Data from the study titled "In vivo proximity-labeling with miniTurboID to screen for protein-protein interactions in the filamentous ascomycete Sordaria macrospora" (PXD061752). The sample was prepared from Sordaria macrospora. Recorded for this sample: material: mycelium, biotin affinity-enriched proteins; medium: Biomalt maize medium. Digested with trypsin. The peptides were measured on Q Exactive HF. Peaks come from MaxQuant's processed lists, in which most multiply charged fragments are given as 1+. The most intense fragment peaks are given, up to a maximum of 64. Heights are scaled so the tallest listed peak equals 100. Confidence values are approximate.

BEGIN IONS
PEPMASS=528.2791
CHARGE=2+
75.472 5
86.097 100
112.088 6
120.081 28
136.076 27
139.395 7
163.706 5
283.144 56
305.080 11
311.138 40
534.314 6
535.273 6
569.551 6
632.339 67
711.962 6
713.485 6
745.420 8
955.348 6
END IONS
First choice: FYIPGTTTR [fair, 65%]
Precursor neutral mass: 1054.544 Da
Ions assigned: 86.097 -> imm(L/I); 112.088 -> imm(R-NH3); 120.081 -> imm(F); 136.076 -> imm(Y); 283.144 -> a2+; 311.138 -> b2+; 535.273 -> y5+; 632.339 -> y6+; 745.420 -> y7+